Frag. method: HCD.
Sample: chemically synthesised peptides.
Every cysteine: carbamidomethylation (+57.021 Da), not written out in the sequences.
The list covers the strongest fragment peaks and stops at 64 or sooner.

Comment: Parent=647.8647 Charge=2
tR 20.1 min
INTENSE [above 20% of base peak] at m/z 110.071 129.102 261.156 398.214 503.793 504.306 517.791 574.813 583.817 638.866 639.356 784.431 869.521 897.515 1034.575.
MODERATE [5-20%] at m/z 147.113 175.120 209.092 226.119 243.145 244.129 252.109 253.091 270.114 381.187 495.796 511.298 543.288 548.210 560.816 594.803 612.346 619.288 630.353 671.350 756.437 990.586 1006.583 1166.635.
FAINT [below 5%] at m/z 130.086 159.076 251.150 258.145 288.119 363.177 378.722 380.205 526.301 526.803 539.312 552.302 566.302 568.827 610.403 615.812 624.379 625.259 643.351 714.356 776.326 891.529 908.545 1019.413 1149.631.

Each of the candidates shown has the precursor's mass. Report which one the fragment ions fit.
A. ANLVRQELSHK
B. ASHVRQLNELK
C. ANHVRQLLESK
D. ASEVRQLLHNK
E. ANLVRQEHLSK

D, ASEVRQLLHNK.

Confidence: 0.99
Labelled peaks: 110.071 is imm. H, 129.102 is y1-H2O+, 130.086 is y1-NH3+, 147.113 is y1+, 159.076 is b2+, 243.145 is y2-H2O+, 244.129 is y2-NH3+, 251.150 is int(LH), 252.109 is int(HN), 261.156 is y2+, 288.119 is b3+, 380.205 is y3-H2O+, 381.187 is y3-NH3+, 398.214 is y3+, 495.796 is y8-NH3++, 504.306 is y8++, 511.298 is y4+, 517.791 is b9++, 543.288 is b5+, 566.302 is b10-NH3++, 568.827 is y9++, 574.813 is b10++, 612.346 is y10++, 624.379 is y5+, 638.866 is precursor-H2O++, 639.356 is precursor-NH3++, 643.351 is a6+, 671.350 is b6+, 756.437 is a7+, 784.431 is b7+, 869.521 is a8+, 897.515 is b8+, 908.545 is y7+, 990.586 is y8-NH3+, 1006.583 is a9+, 1034.575 is b9+